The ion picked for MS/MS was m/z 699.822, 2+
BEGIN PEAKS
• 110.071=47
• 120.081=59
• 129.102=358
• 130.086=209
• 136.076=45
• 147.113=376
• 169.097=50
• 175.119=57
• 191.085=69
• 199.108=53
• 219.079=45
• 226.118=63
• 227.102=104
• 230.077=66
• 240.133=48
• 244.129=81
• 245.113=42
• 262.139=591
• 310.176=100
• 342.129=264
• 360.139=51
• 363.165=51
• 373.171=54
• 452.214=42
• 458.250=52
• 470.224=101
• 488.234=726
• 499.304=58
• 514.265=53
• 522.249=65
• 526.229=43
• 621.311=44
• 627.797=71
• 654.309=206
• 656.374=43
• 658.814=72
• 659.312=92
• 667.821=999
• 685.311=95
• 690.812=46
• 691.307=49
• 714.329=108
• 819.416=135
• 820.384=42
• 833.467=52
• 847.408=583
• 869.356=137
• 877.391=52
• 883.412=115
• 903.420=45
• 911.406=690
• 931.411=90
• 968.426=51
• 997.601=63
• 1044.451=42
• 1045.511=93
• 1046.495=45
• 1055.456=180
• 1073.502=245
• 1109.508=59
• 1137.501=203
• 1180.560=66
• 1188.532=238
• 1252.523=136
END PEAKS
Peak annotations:
* 147.11 = y1 +K
* 262.14 = y2 +D
* 488.23 = y4 +PE
* 714.33 = y6 +PE
* 877.39 = y7 +Y
* 1180.56 = y9 +FR
* 219.08 = b2 +M(+15.99)A
* 522.25 = b4 +FR
* 685.31 = b5 +Y
* 911.41 = b7 +PE
* 1137.50 = b9 +PE
* 1252.52 = b10 +D
* 129.10 = y1-H2O
* 130.09 = y1-NH3
* 244.13 = y2-H2O
* 245.11 = y2-NH3
* 373.17 = y3-H2O
* 470.22 = y4-H2O
* 458.25 = b4-CH4SO
* 621.31 = b5-CH4SO
* 847.41 = b7-CH4SO
* 1073.50 = b9-CH4SO
* 1188.53 = b10-CH4SO
* 191.09 = a2
* 883.41 = a7
* 1109.51 = a9
* 667.82 = prec-CH4SO++
* 690.81 = prec-H2O++
* 691.31 = prec-NH3++
* 199.11 = int PE-CO
* 227.10 = int PE
* 342.13 = int PED
* 120.08 = immonium F
* 136.08 = immonium Y
Hits: {"M(+15.99)AFRYPEPEDK": "99%"}
Formula: C62H91N15O20S | Calculated monoisotopic mass: 1397.6286 Da | Explained intensity: 76% | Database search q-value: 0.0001 | Taxon: Homo sapiens | Stretches of unproven order: M1-A2, F3-R4, P6-E7, P8-E9

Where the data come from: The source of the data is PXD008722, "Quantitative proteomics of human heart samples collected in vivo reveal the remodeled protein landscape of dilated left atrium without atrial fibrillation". This sample is of Homo sapiens origin. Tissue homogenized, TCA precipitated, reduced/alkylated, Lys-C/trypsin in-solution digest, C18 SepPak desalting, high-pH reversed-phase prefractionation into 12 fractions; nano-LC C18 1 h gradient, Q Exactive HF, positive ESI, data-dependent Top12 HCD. Experimental condition: material: right atrium biopsy; clinical group: mitral valve regurgitation; fraction: 8. Digested with trypsin. Fragmented using HCD.